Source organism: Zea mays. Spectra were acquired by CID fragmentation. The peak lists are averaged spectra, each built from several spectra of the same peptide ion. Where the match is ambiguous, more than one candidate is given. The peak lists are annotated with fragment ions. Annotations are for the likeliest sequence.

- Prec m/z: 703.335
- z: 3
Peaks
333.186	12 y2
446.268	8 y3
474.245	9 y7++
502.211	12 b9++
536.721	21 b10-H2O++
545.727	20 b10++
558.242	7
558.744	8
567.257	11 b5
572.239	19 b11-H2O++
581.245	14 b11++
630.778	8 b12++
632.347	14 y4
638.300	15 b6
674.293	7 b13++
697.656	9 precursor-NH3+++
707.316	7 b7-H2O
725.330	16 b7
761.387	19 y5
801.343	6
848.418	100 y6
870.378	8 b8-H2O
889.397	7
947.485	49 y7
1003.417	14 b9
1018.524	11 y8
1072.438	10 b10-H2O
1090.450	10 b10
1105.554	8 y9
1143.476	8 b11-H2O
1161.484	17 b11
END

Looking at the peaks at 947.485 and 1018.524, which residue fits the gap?
The difference is 71.039, which corresponds to alanine (A), residue mass 71.037.

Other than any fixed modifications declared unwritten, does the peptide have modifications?
No modifications to list.

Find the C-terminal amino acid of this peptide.
That is lysine (K).

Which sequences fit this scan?
AMQHVASYDSAVSEWLWK
Chance of being right: 99%